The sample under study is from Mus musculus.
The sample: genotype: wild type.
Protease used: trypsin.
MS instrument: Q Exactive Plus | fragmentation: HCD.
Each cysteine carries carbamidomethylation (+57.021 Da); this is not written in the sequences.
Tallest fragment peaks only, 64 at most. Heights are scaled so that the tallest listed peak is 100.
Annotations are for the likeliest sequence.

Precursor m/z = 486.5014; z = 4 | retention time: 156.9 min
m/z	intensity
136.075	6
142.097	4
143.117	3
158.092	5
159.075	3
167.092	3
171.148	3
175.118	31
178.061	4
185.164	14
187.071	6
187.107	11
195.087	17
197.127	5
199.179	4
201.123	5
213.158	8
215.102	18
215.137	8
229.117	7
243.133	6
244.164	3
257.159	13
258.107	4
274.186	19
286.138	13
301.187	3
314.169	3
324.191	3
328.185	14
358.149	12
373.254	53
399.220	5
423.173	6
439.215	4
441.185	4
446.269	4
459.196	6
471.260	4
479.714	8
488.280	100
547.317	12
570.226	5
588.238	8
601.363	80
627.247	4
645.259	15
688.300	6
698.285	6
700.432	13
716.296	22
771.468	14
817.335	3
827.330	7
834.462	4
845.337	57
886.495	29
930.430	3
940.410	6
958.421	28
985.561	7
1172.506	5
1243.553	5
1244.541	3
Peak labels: imm. Y = 136.075, y1-NH3 = 158.092, int EG-CO = 159.075, a2 = 167.092, y1 = 175.118, int LV-CO = 185.164, int EG = 187.071, int VD-CO = 187.107, b2 = 195.087, int LD-CO = 201.123, int LV = 213.158, int VD = 215.102, int EL-CO = 215.137, int LD = 229.117, int EL = 243.133, y2-NH3 = 257.159, int EGA = 258.107, y2 = 274.186, int VDA = 286.138, y5^2 = 301.187, int AEL = 314.169, int LVD = 328.185, b3 = 358.149, y3 = 373.254, int LVDA = 399.220, b8^2 = 423.173, b4-H2O = 441.185, b4 = 459.196, b9^2 = 479.714, y4 = 488.280, b5-H2O = 570.226, b5 = 588.238, y5 = 601.363, b6-H2O = 627.247, b6 = 645.259, a7 = 688.300, b7-H2O = 698.285, y6 = 700.432, b7 = 716.296, y7 = 771.468, b8-H2O = 827.330, b8 = 845.337, y8 = 886.495, a9 = 930.430, b9-H2O = 940.410, b9 = 958.421, y9 = 985.561, b11 = 1172.506, b12 = 1243.553
What it could be:
* GHYTEGAELVDAVLDVVR, 0.99
Modified residues: none
Elemental formula: C85H135N23O29
Error: -1.6 ppm
Share of listed intensity explained: 92%
Bond coverage: 16 of 17
Precursor neutral mass: 1941.976 Da